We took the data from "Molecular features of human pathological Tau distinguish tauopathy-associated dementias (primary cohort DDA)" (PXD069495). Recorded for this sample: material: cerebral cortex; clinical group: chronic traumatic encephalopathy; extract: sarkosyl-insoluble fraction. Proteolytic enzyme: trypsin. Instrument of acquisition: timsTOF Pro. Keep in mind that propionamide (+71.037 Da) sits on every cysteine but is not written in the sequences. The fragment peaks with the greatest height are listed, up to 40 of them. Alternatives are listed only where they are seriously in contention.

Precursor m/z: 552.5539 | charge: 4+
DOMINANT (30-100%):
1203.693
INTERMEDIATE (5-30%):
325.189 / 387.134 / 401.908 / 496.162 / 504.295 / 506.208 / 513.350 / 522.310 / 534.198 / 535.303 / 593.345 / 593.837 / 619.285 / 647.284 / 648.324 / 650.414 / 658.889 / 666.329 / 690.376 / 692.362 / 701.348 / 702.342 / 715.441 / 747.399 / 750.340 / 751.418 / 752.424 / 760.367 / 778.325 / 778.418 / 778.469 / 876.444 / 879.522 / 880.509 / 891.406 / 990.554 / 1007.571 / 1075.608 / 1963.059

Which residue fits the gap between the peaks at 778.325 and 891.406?
Peak-to-peak difference 113.081; matches leucine or isoleucine (L/I), residue mass 113.084.

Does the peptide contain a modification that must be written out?
Negative.

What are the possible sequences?
  MIPCDFLIPVQTQHPIRK: high

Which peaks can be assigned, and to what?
{"internal PVQ": 325.189, "internal PCD": 387.134, "y10(3+)": 401.908, "y8(2+)": 504.295, "y4": 513.350, "internal PCDF": 534.198, "y10-18(2+)": 593.345, "y10-17(2+)": 593.837, "internal PCDFL": 647.284, "y5": 650.414, "y11(2+)": 658.889, "y12(2+)": 715.441, "internal PCDFLI": 760.367, "b6": 778.325, "y6": 778.469, "y7": 879.522, "b7": 891.406, "y8-17": 990.554, "y8": 1007.571, "y10": 1203.693, "y16": 1963.059}

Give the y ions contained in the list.
y4, y5, y6, y7, y8, y10, y11, y12 and y16.